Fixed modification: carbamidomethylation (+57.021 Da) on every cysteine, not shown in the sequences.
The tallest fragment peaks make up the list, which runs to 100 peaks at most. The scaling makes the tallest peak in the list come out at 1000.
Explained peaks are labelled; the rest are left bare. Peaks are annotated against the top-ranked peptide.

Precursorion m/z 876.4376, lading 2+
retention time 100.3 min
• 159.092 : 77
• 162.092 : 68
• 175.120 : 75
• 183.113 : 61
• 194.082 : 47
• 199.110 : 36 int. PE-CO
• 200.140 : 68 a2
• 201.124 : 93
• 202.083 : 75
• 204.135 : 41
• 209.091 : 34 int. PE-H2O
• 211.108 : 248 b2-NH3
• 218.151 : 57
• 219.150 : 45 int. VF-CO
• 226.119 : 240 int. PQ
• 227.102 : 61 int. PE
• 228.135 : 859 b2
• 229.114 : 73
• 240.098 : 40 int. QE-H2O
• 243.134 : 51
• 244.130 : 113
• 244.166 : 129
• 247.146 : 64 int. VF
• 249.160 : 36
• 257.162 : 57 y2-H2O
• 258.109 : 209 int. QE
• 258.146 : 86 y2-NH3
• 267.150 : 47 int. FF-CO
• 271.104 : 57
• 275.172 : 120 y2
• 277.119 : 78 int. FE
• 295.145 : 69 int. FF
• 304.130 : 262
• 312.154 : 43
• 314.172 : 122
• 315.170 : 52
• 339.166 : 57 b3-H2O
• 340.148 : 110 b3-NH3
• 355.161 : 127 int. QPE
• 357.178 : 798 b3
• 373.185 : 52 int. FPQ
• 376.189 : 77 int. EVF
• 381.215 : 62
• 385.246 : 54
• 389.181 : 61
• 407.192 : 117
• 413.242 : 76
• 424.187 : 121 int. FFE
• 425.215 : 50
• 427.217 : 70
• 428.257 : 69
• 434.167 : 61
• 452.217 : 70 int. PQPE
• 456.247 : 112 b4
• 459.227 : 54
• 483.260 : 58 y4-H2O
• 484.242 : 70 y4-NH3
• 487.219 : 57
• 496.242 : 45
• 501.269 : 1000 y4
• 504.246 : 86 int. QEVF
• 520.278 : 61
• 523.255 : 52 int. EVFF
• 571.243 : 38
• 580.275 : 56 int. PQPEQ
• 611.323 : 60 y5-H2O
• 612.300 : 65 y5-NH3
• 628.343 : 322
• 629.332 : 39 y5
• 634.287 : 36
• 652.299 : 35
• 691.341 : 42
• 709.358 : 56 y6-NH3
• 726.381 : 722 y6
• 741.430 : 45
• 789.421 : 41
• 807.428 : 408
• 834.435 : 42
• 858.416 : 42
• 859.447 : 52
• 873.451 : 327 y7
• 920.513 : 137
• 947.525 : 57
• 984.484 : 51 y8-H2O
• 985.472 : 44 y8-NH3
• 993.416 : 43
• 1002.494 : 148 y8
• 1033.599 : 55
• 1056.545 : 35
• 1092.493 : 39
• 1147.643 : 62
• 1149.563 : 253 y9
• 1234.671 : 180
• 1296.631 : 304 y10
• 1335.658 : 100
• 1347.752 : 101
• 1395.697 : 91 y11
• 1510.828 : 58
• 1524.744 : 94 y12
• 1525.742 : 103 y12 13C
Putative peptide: VQEVFFEFPQPEQK - 99%
Molecular formula: C83H118N18O24
Monoisotopic mass: 1750.8566 Da
Error: +2.3 ppm
Intensity explained: 64%
Bond coverage: 10 of 13
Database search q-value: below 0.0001
Protein: Uncharacterized protein (A0A8R1WF36)
Residues: 53-66
Taxon: Bombyx mori
Precursor neutral mass: 1750.861 Da
Order not shown by the fragments: V1-Q2, P11-E12, Q13-K14

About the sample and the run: Species sampled: Bombyx mori. Experimental condition: material: whole animal; time: pupa, day 3 post-pupation; stage: pupa. Proteins were subjected to digestion with trypsin. Fragmentation by HCD; spectra measured on Orbitrap Exploris 480.